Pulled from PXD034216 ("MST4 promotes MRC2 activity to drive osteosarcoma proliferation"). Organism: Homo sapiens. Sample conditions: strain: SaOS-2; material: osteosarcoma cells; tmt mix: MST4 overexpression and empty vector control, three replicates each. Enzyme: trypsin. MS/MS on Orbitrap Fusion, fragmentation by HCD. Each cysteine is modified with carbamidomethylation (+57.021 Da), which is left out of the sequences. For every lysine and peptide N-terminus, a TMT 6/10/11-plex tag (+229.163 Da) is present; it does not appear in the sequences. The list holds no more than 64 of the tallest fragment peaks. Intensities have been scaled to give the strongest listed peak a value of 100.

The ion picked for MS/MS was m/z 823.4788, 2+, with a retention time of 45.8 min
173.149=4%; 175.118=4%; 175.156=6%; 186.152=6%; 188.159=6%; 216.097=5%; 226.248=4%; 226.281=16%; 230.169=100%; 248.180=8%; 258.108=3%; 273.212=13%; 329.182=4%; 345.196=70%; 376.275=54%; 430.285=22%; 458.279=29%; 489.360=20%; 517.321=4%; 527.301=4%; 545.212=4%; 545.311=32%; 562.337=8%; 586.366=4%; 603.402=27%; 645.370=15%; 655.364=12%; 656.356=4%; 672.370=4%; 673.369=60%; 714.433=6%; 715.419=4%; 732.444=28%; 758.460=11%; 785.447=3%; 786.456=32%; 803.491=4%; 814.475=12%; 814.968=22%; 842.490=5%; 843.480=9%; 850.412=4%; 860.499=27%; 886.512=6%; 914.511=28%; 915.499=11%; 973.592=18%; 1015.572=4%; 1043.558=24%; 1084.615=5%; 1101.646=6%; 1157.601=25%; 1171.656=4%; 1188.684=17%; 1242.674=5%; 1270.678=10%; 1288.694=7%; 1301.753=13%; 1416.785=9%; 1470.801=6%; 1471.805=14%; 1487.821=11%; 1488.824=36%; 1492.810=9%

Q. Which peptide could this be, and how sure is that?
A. DLSQLQENLK [firm]

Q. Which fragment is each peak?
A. 376.275 [y1 +K], 489.360 [y2 +L], 603.402 [y3 +N], 732.444 [y4 +E], 860.499 [y5 +Q], 973.592 [y6 +L], 1101.646 [y7 +Q], 1188.684 [y8 +S], 1301.753 [y9 +L], 345.196 [b1 +D], 458.279 [b2 +L], 545.311 [b3 +S], 673.369 [b4 +Q], 786.456 [b5 +L], 914.511 [b6 +Q], 1043.558 [b7 +E], 1157.601 [b8 +N], 1270.678 [b9 +L], 714.433 [y4-H2O], 715.419 [y4-NH3], 842.490 [y5-H2O], 843.480 [y5-NH3], 1084.615 [y7-NH3], 1171.656 [y8-NH3], 527.301 [b3-H2O], 655.364 [b4-H2O], 430.285 [a2], 517.321 [a3], 645.370 [a4], 758.460 [a5], 886.512 [a6], 814.475 [p-H2O^2+], 814.968 [p-NH3^2+], 216.097 [int SQ], 258.108 [int QE], 329.182 [int LSQ], 230.169 [whole tag]

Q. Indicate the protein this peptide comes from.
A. Cell division cycle and apoptosis regulator protein 1 (CCAR1, Q8IX12), residues 1089 to 1098.